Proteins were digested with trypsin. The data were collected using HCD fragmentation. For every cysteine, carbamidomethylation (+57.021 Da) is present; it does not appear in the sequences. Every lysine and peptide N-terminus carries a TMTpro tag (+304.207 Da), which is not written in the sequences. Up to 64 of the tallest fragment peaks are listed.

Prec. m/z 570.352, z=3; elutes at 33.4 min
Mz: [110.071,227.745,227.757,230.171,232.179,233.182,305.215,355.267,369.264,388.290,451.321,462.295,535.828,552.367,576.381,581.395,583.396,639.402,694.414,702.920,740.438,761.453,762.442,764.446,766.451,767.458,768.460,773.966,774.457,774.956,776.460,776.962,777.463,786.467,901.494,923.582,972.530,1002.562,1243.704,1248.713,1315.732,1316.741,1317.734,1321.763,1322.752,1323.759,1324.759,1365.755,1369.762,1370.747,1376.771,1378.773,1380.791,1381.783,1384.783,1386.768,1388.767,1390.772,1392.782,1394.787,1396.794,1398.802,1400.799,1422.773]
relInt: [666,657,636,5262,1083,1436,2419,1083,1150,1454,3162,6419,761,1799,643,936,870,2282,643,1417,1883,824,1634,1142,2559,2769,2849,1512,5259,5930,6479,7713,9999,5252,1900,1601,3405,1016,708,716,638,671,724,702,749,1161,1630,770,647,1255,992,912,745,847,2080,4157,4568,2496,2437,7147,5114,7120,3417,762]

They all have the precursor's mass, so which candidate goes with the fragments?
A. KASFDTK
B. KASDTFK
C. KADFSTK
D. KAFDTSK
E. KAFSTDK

The answer is C.

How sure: 0.99
Peak assignments:
305.215: intact tag
369.264: b1++
451.321: y1
462.295: b3++
535.828: b4++
552.367: y2
639.402: y3
768.460: y4-H2O
786.467: y4
901.494: y5
923.582: b3
972.530: y6